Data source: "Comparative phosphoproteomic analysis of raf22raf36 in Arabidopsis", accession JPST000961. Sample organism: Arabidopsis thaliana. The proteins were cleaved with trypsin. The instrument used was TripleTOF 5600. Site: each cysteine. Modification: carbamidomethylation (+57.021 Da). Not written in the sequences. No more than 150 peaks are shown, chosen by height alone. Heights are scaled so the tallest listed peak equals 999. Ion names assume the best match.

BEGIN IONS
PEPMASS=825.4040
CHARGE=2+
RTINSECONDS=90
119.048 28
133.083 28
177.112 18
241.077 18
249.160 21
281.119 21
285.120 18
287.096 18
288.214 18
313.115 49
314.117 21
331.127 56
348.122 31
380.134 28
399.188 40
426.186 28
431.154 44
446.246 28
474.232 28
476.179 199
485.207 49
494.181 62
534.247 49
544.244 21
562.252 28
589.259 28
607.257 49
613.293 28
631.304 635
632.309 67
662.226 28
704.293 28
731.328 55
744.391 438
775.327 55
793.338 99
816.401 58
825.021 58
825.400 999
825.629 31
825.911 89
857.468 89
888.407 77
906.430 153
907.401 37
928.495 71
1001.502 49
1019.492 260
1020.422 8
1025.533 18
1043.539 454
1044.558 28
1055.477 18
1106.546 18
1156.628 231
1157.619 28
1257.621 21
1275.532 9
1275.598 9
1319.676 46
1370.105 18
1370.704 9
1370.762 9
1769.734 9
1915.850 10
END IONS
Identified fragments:
534.247,y6
631.304,y7
744.391,y8
857.468,y9
928.495,y10
1043.539,y11
1156.628,y12
1319.676,y13
331.127,b4
494.181,b5
793.338,b8
906.430,b9
1019.492,b10
613.293,y7-H2O
1025.533,y11-H2O
313.115,b4-H2O
476.179,b5-H2O
589.259,b6-H2O
704.293,b7-H2O
775.327,b8-H2O
888.407,b9-H2O
1001.502,b10-H2O
816.401,precursor-H2O^2+
825.400,precursor^2+
314.117,b4-H2O 13C
632.309,y7 13C
First choice: DGGTYIDAILPGGSADK - secure
Modifications: none | Mass error: -0.6 ppm | Bonds covered: 8 of 16 | Neutral mass: 1648.793 Da